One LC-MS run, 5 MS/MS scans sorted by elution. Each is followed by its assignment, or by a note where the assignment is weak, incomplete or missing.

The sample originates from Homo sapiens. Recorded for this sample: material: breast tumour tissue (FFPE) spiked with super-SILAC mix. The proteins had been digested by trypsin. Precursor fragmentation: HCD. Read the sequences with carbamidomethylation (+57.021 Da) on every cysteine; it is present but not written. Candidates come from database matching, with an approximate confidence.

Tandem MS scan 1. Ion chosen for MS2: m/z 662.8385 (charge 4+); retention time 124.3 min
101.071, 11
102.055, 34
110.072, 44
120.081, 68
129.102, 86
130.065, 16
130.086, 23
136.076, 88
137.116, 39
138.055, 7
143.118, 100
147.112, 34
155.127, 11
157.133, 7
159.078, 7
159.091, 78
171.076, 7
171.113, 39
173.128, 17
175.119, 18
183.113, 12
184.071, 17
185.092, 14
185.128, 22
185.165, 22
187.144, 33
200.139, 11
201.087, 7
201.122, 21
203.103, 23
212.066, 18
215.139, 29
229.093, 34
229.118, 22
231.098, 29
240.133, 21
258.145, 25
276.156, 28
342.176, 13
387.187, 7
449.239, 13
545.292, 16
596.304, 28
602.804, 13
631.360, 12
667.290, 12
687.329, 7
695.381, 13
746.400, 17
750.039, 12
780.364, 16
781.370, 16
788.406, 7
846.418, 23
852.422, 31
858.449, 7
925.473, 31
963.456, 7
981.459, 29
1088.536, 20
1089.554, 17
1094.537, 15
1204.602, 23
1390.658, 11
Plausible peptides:
#1 AVTELGRPAAEYWN(deam)SQKDILEEK (0.90)
Modified residues: deamidation on N14
Formula: C117H182N30O40
Monoisotopic mass: 2647.3130 Da
Ions assigned: 147.112 y1, 276.156 y2, 203.103 y3²⁺, 631.360 y5, 746.400 y6, 545.292 y9²⁺, 1204.602 y10, 602.804 y10²⁺, 1390.658 y11, 750.039 y19³⁺, 171.113 b2, 780.364 b14²⁺, 129.102 y1-H2O, 130.086 y1-NH3, 258.145 y2-H2O, 387.187 y3-H2O, 687.329 y11-NH3²⁺, 143.118 a2, 240.133 internal PAA, 101.071 Imm-Q, 102.055 Imm-E, 136.076 Imm-Y, 159.091 Imm-W

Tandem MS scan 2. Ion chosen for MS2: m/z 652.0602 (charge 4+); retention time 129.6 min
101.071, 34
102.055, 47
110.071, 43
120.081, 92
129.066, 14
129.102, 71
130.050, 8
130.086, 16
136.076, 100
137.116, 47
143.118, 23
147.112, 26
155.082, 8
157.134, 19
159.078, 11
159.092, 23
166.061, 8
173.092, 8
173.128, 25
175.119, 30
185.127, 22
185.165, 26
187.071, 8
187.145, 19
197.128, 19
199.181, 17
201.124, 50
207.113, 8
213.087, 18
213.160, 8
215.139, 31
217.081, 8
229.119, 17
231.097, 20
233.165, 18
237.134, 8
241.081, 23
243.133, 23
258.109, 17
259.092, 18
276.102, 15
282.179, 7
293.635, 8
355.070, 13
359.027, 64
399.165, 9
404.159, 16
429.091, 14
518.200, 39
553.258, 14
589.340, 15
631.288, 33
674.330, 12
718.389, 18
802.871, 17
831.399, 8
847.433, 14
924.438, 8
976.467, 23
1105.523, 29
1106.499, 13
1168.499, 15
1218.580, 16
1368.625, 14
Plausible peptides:
#1 M(ox)QQNIQELEEQLEEEESARQK (0.99)
Modified residues: oxidation on M1
Formula: C105H173N31O44S
Monoisotopic mass: 2604.1973 Da
Ions assigned: 147.112 y1, 589.340 y5, 718.389 y6, 847.433 y7, 976.467 y8, 1105.523 y9, 553.258 y9²⁺, 1218.580 y10, 802.871 y13²⁺, 276.102 b2, 404.159 b3, 518.200 b4, 631.288 b5, 129.102 y1-H2O, 130.086 y1-NH3, 101.071 Imm-Q, 102.055 Imm-E

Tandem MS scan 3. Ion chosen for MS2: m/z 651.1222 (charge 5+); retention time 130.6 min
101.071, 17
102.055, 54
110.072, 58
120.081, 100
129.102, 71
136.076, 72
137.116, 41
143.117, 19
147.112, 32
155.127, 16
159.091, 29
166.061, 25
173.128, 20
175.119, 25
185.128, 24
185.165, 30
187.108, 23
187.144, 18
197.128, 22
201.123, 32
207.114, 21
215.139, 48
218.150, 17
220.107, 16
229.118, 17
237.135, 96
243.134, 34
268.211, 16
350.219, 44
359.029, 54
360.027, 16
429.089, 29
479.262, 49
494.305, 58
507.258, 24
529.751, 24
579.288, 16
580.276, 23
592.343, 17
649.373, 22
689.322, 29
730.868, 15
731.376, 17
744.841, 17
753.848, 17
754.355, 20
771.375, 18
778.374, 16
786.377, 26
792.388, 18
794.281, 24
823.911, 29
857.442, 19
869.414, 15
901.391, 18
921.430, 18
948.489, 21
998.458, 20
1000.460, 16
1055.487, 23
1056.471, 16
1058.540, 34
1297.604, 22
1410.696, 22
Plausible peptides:
#1 VHIEIGPDGRVTGEADVEFATHEDAVAAM(ox)AK (0.90)
#2 VHIEIGPDGRVTGEADVEFATHEDAVAAMSK (0.05)
Different peptides fit this precursor.
Modified residues: oxidation on M29
Formula: C139H219N39O49S
Monoisotopic mass: 3250.5565 Da
Ions assigned for the first candidate: 147.112 y1, 218.150 y2, 507.258 y5, 792.388 y8, 921.430 y9, 529.751 y10²⁺, 580.276 y11²⁺, 689.322 y13²⁺, 753.848 y14²⁺, 237.135 b2, 350.219 b3, 479.262 b4, 592.343 b5, 649.373 b6, 730.868 b14²⁺, 823.911 b16²⁺, 129.102 y1-H2O, 201.123 y2-NH3, 857.442 y9-CH4SO, 744.841 y14-H2O²⁺, 102.055 Imm-E, 110.072 Imm-H, 120.081 Imm-F, 731.376 b14²⁺ M+1, 754.355 y14²⁺ M+1

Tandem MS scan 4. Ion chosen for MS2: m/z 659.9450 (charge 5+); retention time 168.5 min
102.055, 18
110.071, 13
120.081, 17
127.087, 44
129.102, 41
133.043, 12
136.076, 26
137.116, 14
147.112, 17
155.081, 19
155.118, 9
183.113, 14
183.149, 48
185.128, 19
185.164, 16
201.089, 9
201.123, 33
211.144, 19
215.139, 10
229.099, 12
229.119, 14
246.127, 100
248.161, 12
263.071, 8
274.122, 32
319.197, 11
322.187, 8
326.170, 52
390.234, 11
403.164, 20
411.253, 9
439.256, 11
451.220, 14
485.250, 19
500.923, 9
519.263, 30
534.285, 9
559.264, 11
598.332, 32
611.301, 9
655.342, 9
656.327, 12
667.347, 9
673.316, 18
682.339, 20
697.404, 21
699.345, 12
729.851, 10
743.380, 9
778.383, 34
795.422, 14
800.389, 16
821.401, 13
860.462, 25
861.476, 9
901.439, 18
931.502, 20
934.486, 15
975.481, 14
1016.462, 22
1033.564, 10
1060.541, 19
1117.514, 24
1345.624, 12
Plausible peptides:
#1 CLEN(deam)GNLKEKDILVLPLDLTDTGSHEAATK (0.60)
#2 CLENGNLKEKDILVLPLDLTDTGSHEAATK isolated at M+1 (0.25)
#3 CLENGN(deam)LKEKDILVLPLDLTDTGSHEAATK (0.15)
Ions assigned for the first candidate: 147.112 y1, 248.161 y2, 319.197 y3, 390.234 y4, 656.327 y6, 800.389 y8, 901.439 y9, 451.220 y9²⁺, 1016.462 y10, 1117.514 y11, 559.264 y11²⁺, 1345.624 y13, 673.316 y13²⁺, 729.851 y14²⁺, 778.383 y15²⁺, 519.263 y15³⁺, 274.122 b2, 403.164 b3, 129.102 y1-H2O, 699.345 b12-H2O²⁺, 133.043 a1, 246.127 a2, 326.170 internal PLD, 439.256 internal LPLD, 102.055 Imm-E, 110.071 Imm-H

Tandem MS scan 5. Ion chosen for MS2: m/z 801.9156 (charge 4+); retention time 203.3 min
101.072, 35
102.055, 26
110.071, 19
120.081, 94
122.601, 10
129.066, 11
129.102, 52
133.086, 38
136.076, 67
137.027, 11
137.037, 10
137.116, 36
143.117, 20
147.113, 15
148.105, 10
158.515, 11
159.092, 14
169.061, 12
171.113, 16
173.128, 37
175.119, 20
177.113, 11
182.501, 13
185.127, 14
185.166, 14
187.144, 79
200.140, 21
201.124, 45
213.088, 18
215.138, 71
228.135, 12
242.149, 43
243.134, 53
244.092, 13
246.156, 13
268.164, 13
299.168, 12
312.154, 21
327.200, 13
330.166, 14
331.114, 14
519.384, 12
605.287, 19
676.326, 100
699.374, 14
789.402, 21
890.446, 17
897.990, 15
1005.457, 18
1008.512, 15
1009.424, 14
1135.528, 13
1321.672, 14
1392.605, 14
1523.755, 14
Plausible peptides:
#1 TLQGLEIELQSQLSM(ox)KAALEDTLAETEAR (0.90)
Modified residues: oxidation on M15
Formula: C135H230N36O51S
Monoisotopic mass: 3203.6231 Da
Ions assigned: 175.119 y1, 246.156 y2, 605.287 y5, 676.326 y6, 789.402 y7, 890.446 y8, 215.138 b2, 187.144 a2, 299.168 internal LQG, 312.154 internal DTL-H2O, 330.166 internal DTL, 101.072 Imm-Q, 102.055 Imm-E